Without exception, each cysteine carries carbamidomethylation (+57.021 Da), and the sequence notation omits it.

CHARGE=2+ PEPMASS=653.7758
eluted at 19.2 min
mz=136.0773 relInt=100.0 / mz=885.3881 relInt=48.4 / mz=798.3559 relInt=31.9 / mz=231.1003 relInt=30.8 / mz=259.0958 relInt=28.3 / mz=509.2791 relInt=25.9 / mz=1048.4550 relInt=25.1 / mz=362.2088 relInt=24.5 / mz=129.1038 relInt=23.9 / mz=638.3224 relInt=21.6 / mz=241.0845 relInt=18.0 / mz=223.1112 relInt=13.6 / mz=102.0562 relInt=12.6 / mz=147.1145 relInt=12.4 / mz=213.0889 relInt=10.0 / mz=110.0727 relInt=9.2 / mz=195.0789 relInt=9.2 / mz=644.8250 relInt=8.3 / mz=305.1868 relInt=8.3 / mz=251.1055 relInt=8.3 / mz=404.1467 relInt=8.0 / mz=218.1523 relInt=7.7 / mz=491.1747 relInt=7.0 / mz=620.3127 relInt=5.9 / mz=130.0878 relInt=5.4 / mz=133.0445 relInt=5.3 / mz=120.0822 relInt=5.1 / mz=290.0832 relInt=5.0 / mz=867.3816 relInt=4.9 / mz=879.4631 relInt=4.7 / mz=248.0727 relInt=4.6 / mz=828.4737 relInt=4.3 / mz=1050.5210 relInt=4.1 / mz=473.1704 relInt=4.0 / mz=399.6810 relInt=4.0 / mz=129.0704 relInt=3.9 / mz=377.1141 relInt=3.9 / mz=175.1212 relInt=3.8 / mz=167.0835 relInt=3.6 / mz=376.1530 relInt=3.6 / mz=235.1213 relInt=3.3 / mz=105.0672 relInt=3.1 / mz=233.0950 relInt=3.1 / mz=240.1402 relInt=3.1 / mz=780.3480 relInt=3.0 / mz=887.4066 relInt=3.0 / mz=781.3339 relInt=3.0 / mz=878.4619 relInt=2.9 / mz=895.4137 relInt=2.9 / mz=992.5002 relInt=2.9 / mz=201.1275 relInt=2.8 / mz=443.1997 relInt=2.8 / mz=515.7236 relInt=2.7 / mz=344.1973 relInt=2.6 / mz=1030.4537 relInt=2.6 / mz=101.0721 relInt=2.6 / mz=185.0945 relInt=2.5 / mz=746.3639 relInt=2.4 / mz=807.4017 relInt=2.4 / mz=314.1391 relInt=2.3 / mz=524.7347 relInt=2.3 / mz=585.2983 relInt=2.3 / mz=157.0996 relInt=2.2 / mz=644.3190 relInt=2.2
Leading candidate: EEYSCEFGSAK
Reliability: confident, 99%
Intensity explained: 81%; Backbone bonds with an ion: 9 of 10; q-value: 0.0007; Observed mass: 1305.537 Da; Termini: one end was not made by the enzyme; Residues whose order the peaks leave open: none
Assignments:
- y1, 147.1145
- y2, 218.1523
- y3, 305.1868
- y4, 362.2088
- y5, 509.2791
- y6, 638.3224
- y7, 798.3559
- y7²⁺, 399.6810
- y8, 885.3881
- y8²⁺, 443.1997
- y9, 1048.4550
- y9²⁺, 524.7347
- b2, 259.0958
- y1-H2O, 129.1038
- y1-NH3, 130.0878
- y2-NH3, 201.1275
- y4-H2O, 344.1973
- y6-H2O, 620.3127
- y7-H2O, 780.3480
- y7-NH3, 781.3339
- y8-H2O, 867.3816
- y9-H2O²⁺, 515.7236
- b2-H2O, 241.0845
- b3-H2O, 404.1467
- a1, 102.0562
- a2, 231.1003
- int(YS-CO), 223.1112
- int(YS-H2O), 233.0950
- int(SC), 248.0727
- int(YS), 251.1055
- int(CE), 290.0832
- Imm-F, 120.0822
- Imm-C(cam), 133.0445
- Imm-Y, 136.0773

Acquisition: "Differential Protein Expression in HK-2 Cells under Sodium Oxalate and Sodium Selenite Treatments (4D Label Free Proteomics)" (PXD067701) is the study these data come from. Biological source: Homo sapiens. Conditions of this sample: strain: HK-2; material: cells. Enzyme used for proteolysis: trypsin. Fragment spectra were generated by HCD and measured on Q Exactive.